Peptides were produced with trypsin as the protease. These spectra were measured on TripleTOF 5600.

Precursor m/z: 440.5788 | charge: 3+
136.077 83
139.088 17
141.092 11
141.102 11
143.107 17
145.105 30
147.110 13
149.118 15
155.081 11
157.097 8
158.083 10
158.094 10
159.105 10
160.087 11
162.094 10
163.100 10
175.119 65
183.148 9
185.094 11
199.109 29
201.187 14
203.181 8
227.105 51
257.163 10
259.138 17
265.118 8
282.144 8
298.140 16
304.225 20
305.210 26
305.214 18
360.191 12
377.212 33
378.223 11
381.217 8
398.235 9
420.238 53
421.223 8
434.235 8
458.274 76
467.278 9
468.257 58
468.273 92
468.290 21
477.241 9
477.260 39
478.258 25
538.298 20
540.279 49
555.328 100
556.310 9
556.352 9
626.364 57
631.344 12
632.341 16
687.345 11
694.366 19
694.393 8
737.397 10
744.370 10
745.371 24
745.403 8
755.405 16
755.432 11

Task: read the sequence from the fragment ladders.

The precursor sits at m/z 440.5788 with charge 3+, so the neutral mass is 1318.715 Da.

Beginning at water plus a proton (19.018), read the y ions from the C-terminus:
y1 175.119: +156.101 = R
y ion 458.274: +283.155 = residues not identified by this step
y ion 555.328: +97.054 = P
y ion 626.364: +71.036 = A
y ion 755.405: +129.041 = E
Taking the last y ion from MH+ leaves 564.32 = a gap that may be L/I + M(+15.99), or P + Y, after taking off the terminal +304.21 (this step gives no order)

Series: b; read from: N-terminus; start: a proton (1.007):
b1 468.273: +467.266 = Y with the terminal +304.21
b3 694.366: +226.093 = a gap that may be E + P (this step gives no order)

Between the cleavages of b 468.273 and y 755.405, by the precursor mass: 97.05 = P

Combined: [iTRAQ8plex]-YPEAP(283.155 Da)R. These steps give only the mass of each gap.

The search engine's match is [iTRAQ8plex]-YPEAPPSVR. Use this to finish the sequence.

283.155 = PSV (calculated 283.153)
Its calculated mass is 1318.719 Da, and the precursor gives 1318.715.

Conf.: 99%
Fragment matches: 136.077 (Y immonium), 158.094 (y_1-NH3), 175.119 (y_1), 257.163 (y_2-NH3), 282.144 (int. PPS), 298.140 (int. PEA), 305.214 (intact tag), 458.274 (y_4), 468.273 (b_1), 538.298 (y_5-NH3), 555.328 (y_5), 626.364 (y_6), 694.366 (b_3), 737.397 (y_7-H2O), 755.405 (y_7)
Probably mixed in: [iTRAQ8plex]-DGPGFYTTR (3+), giving 377.212 (y_3), 477.260 (b_2), 540.279 (y_4), 687.345 (y_5), 744.370 (y_6)